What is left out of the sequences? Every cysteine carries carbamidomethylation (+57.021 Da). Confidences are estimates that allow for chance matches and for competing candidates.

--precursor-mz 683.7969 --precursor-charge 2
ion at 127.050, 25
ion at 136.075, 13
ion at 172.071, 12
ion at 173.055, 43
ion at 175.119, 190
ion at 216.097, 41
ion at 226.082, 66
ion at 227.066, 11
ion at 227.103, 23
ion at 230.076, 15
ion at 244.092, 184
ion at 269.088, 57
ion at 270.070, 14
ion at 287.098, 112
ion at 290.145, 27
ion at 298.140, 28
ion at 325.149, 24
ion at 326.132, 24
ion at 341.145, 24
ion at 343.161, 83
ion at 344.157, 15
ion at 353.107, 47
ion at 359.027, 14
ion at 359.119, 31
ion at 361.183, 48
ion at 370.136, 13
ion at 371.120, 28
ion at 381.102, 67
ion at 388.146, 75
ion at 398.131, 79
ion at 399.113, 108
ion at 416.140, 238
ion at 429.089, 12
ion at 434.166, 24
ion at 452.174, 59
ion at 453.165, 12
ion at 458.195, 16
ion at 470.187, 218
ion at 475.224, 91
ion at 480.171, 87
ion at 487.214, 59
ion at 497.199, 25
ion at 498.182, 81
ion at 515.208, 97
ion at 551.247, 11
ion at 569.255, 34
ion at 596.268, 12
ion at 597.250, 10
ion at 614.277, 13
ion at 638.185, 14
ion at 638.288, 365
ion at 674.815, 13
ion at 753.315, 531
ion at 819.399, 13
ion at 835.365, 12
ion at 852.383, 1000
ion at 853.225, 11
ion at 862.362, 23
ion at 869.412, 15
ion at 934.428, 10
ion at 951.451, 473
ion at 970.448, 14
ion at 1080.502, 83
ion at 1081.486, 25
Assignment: GDNEVVDYNADR (prob. 0.99)
Mods: none
Calculated monoisotopic mass: 1365.5797 Da
Error: -0.3 ppm
Matched intensity: 83%
Protein match: Protein disulfide-isomerase (NEZAVI_LOCUS9495, A0A9P0HDX3)
Location: 450-461
Protein's organism: Nezara viridula
Order taken from the database: G1-D2
Assigned peaks:
ion	m/z
y7	852.383
y6	753.315
y8	951.451
y5	638.288
b4	416.140
y1	175.119
int. NE	244.092
b3	287.098
b4-NH3	399.113
b5	515.208
y4	475.224
int. NEV	343.161
y9	1080.502
b5-NH3	498.182
b4-H2O	398.131
a4	388.146
int. NE-H2O	226.082
a5	487.214
b3-H2O	269.088
y3	361.183
b2	173.055
int. NE-CO	216.097
int. DNE	359.119
y2	290.145
b5-H2O	497.199
int. NEV-H2O	325.149
y4-NH3	458.195
y3-NH3	344.157
int. DN	230.076
b3-NH3	270.070
immonium Y	136.075
b6	614.277
b6-H2O	596.268
y8-NH3	934.428
b6-NH3	597.250

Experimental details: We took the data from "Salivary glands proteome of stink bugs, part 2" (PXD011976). The sample derives from Nezara viridula. Sample conditions: material: salivary glands; sex and stage: mature female; extract: soluble protein extract, trypsin digest. The digestion used trypsin. The instrument used was Q Exactive Plus.